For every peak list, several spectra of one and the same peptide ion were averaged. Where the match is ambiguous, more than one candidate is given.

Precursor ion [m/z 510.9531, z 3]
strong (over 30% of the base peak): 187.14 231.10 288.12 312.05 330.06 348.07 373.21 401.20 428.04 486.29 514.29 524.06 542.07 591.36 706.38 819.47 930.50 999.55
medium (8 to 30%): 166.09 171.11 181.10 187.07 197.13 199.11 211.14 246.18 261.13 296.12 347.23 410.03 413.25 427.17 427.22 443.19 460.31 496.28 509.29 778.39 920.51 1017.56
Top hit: ITEGIPTLDMLTVK (prob. 99%)
Chemical formula: C68H119N15O22S | Calculated mass: 1529.8375 Da | Intensity explained: 63% | Species: Escherichia coli
Annotated peaks: {"171.11": "int GI", "181.10": "int PT-H2O", "187.07": "int EG", "187.14": "a2", "197.13": "b2-H2O", "199.11": "int PT", "211.14": "int IP", "231.10": "int TE", "246.18": "y2", "288.12": "int TEG", "347.23": "y3", "373.21": "a4", "401.20": "b4", "427.22": "int PTLD", "460.31": "y4", "486.29": "a5", "496.28": "b5-H2O", "509.29": "y9 2+", "514.29": "b5", "591.36": "y5", "706.38": "y6", "819.47": "y7", "920.51": "y8", "999.55": "y9-H2O", "1017.56": "y9"}

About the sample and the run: Derived from Escherichia coli. Fragmentation | HCD.